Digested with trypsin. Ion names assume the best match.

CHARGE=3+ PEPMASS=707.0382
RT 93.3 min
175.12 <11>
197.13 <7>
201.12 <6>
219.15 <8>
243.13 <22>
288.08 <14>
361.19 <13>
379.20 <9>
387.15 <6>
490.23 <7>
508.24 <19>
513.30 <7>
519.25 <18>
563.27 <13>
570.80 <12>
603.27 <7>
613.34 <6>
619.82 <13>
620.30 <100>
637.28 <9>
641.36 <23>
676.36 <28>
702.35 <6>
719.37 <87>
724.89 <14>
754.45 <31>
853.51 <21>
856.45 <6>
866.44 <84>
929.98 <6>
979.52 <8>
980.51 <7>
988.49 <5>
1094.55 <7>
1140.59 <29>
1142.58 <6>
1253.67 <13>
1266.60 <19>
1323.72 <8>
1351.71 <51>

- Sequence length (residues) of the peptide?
  The peptide has 19 residues.

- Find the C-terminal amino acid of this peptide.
  Arginine, symbol R.

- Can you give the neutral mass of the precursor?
  Taking the proton mass 1.00728 off the m/z and then multiplying by 3 gives 2118.093 Da.

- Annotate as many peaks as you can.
  y1 +R at 175.12, y4 +NTE at 519.25, y5 +T at 620.30, y6 +V at 719.37, y7 +F at 866.44, y8 +L at 979.52, y9 +D at 1094.55, y11 +GD at 1266.60, b5 at 513.30, b6 +Q at 641.36, b7 +L at 754.45, b8 +V at 853.51, b11 +GDD at 1140.59, b11++ at 570.80, b12 +L at 1253.67, y5-NH3 at 603.27, y6-NH3 at 702.35, int(VT) at 201.12, int(GDD) at 288.08, int(VGDD) at 387.15

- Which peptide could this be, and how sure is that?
  LGDKVQLVGDDLFVTNTER [99%]

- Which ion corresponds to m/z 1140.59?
  At m/z 1140.59 the ion is b11, which denotes the first 11 residues (LGDKVQLVGDD), charge 1+.

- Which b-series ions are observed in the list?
  b5, b6, b7, b8, b11 and b12.